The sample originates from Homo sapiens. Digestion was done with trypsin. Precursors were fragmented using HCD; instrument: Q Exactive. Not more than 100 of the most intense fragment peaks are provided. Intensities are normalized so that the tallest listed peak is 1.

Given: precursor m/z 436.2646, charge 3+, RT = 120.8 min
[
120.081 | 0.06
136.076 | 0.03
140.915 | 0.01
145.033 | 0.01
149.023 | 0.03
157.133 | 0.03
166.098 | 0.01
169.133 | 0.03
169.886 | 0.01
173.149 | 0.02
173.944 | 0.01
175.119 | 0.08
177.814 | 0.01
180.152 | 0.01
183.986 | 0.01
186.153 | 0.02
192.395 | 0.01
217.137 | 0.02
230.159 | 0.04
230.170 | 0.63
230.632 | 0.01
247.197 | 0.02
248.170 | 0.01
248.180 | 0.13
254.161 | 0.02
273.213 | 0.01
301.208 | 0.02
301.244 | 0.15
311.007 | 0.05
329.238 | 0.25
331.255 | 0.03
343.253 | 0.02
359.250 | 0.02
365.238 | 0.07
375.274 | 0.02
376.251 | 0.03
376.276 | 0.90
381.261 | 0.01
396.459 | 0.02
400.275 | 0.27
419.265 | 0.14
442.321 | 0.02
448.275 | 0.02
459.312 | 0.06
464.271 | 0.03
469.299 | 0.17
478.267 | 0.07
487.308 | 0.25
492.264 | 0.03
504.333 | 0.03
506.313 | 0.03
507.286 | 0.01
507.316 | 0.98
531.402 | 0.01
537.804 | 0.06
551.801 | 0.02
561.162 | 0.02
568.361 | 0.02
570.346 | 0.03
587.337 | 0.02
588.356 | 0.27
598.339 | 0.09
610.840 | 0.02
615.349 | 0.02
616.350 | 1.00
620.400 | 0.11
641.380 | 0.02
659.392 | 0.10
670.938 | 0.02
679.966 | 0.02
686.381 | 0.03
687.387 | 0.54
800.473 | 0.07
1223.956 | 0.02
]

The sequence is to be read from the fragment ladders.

Precursor record: m/z 436.2646 | charge 3+ | neutral mass 1305.772 Da.

y series, C-terminal residue first, counted from water plus a proton (19.018):
y1 376.276: +357.258 = K(+229.16)
y2 507.316: +131.040 = M
y3 620.400: +113.084 = L/I
From the end of the y ladder to the whole peptide (MH+): 686.38 = a gap, not read here

Beginning at a proton (1.007), read the b ions from the N-terminus:
b1 329.238: +328.231 = V with the terminal +229.16
b2 400.275: +71.037 = A
b3 487.308: +87.033 = S
b4 616.350: +129.042 = E
b5 687.387: +71.037 = A
b6 800.473: +113.086 = L/I
(MH+ - H2O) less the final b ion: 488.30 = a mass that would fit K(+229.16) + M

The match is the peptide [TMT6plex]-VASEALMK[TMT6plex]. Its calculated mass is 1305.773 Da. The masses do not tell L from I, so that choice is not read from the ladders.

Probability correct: 99%
Labelled peaks: 616.350 [b4]; 507.316 [y2]; 376.276 [y1]; 230.170 [whole tag]; 687.387 [b5]; 400.275 [b2]; 588.356 [a4]; 329.238 [b1]; 487.308 [b3]; 469.299 [b3-H2O]; 301.244 [a1]; 620.400 [y3]; 659.392 [a5]; 598.339 [b4-H2O]; 800.473 [b6]; 459.312 [a3]; 254.161 [y2^2]; 359.250 [y1-NH3]